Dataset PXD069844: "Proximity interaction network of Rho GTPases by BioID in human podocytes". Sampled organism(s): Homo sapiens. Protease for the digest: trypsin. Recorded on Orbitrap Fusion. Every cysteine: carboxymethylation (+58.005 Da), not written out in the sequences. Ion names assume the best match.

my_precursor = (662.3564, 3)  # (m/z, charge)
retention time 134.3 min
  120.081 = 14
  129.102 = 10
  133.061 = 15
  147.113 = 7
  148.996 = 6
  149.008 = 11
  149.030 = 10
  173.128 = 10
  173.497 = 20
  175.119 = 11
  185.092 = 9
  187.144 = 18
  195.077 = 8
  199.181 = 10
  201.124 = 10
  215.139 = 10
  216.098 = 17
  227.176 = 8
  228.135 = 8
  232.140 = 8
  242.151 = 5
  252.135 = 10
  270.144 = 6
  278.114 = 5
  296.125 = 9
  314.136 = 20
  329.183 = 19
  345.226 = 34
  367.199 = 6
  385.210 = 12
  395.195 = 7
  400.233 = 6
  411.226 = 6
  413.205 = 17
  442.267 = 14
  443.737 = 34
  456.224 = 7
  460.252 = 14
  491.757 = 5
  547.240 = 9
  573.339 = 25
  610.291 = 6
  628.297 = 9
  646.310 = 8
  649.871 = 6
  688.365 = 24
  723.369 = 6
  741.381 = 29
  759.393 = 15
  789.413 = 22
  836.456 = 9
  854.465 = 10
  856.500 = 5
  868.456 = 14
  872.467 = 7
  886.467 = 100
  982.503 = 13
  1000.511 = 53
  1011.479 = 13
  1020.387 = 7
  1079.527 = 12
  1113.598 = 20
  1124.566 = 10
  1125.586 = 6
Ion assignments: 173.128: int. TV-CO, 175.119: y(1), 199.181: int. LL-CO, 201.124: int. TV, 216.098: int. SQ, 227.176: int. LL, 228.135: int. IN, 232.140: y(2), 242.151: int. QL, 314.136: b(3)-H2O, 329.183: int. SQL, 345.226: y(3), 413.205: b(4)-H2O, 442.267: int. SQLL, 443.737: y(8)^2, 460.252: y(4), 491.757: y(9)-H2O^2, 573.339: y(5), 628.297: b(6)-H2O, 646.310: b(6), 688.365: y(6), 741.381: b(7)-H2O, 759.393: b(7), 789.413: y(7), 854.465: b(8)-H2O, 868.456: y(8)-H2O, 872.467: b(8), 886.467: y(8), 982.503: y(9)-H2O, 1000.511: y(9), 1113.598: y(10)
Sequence: ETTVSQLLINPTDLDIGR (firm, 99%)
Formula: C85H145N23O31; Mass error: -0.2 ppm; Matched intensity: 66%; Bond coverage: 12 of 17; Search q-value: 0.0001; Species: Homo sapiens; Order not shown by the fragments: E1-Q6